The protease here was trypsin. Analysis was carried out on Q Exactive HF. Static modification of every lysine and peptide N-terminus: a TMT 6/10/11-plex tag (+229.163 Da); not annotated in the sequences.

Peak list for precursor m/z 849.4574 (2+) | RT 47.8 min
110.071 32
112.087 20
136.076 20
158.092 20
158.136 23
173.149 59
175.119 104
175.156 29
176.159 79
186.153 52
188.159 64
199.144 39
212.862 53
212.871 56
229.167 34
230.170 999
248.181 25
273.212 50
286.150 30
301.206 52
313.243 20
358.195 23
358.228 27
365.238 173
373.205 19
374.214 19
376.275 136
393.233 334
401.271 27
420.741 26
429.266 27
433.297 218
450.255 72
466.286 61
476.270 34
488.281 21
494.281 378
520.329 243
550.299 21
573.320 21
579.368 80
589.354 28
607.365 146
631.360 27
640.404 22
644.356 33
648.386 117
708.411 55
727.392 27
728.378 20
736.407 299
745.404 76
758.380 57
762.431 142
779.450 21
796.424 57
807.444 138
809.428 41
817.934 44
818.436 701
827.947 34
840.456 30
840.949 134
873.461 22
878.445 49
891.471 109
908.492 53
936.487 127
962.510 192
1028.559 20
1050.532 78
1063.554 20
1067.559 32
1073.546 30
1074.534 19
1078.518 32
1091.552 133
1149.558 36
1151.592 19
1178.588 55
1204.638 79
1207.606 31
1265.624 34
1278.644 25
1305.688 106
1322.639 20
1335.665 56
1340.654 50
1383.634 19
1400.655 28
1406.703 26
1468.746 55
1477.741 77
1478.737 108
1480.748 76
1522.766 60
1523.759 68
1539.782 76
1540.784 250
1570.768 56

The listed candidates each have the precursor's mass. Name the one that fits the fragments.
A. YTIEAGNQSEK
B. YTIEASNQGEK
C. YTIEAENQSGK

Selected: C, YTIEAENQSGK. Matches (b and y ions) = 12 for A, 12 for B and 20 for C.

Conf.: 99%
Marked peaks: 136.076 [Y immonium] | 230.170 [cleaved tag] | 365.238 [a1] | 373.205 [y5-NH3²⁺] | 376.275 [y1] | 393.233 [b1] | 433.297 [y2] | 466.286 [a2] | 476.270 [b2-H2O] | 494.281 [b2] | 520.329 [y3] | 579.368 [a3] | 589.354 [b3-H2O] | 607.365 [b3] | 631.360 [y4-NH3] | 648.386 [y4] | 708.411 [a4] | 736.407 [b4] | 745.404 [y5-NH3] | 762.431 [y5] | 779.450 [a5] | 807.444 [b5] | 840.456 [parent-H2O²⁺] | 840.949 [parent-NH3²⁺] | 873.461 [y6-H2O] | 891.471 [y6] | 908.492 [a6] | 936.487 [b6] | 962.510 [y7] | 1050.532 [b7] | 1073.546 [y8-H2O] | 1074.534 [y8-NH3] | 1091.552 [y8] | 1178.588 [b8] | 1204.638 [y9] | 1265.624 [b9] | 1305.688 [y10] | 1322.639 [b10]
Probable co-eluting peptide: AGAGSATLSM(ox)AYAGAR (2+), giving 175.119 [y1] | 358.228 [b2] | 374.214 [y4] | 429.266 [b3] | 573.320 [b5] | 644.356 [b6]